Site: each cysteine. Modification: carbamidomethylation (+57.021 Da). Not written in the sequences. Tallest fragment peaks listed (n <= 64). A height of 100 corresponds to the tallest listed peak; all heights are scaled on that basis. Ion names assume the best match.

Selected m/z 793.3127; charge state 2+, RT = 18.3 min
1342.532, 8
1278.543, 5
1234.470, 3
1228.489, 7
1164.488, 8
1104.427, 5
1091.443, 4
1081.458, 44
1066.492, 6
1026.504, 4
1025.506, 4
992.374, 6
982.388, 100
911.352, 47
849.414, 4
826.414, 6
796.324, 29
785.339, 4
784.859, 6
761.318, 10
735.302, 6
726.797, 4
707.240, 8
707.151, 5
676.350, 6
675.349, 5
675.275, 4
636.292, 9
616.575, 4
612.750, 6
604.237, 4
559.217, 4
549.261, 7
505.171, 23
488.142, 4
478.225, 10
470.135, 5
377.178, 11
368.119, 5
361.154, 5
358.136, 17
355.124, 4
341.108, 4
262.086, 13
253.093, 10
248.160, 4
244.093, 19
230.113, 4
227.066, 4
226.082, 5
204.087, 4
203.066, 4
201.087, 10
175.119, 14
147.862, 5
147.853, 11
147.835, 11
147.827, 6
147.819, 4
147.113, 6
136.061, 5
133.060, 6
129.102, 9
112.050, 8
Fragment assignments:
y(1)+ +R: 175.119
y(3)+ +SD: 377.178
y(4)+ +T: 478.225
y(5)+ +A: 549.261
y(6)+ +S: 636.292
y(7)+ +C: 796.324
y(8)+ +D: 911.352
y(9)+ +A: 982.388
y(10)+ +V: 1081.458
y(11)+ +M[Oxidation]: 1228.489
y(12)+ +N: 1342.532
b(2)+ +DQ: 244.093
b(3)+ +N: 358.136
b(4)+ +M[Oxidation]: 505.171
b(5)+ +V: 604.237
b(6)+ +A: 675.275
y(11)-CH4SO+: 1164.488
y(12)-CH4SO+: 1278.543
y(13)-H2O++: 726.797
b(2)-H2O+: 226.082
b(2)-NH3+: 227.066
b(3)-NH3+: 341.108
b(4)-NH3+: 488.142
prec-CH4SO++: 761.318
internal SD: 203.066
internal NM[Oxidation]: 262.086
internal NM[Oxidation]V: 361.154
Assignment: DQNM[Oxidation]VADCSATSDR (very high, 99%)
Chemical formula: C58H96N20O28S2 | Monoisotopic mass: 1584.6144 Da | Mass error: -2.3 ppm | Bond coverage: 11 of 13 | From protein: Tumor necrosis factor receptor superfamily member 23 (Tnfrsf23, Q9ER63) | Observed mass: 1584.611 Da

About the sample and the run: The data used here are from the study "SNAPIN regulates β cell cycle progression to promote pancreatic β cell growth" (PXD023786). The material is from Mus musculus. Recorded for this sample: strain: Min6; material: pancreatic beta cell line cells; treatment: anti-Flag pull-down; extract: Flag immunoprecipitation eluate. Proteins were proteolysed with trypsin. Setup: Orbitrap Fusion Lumos, HCD.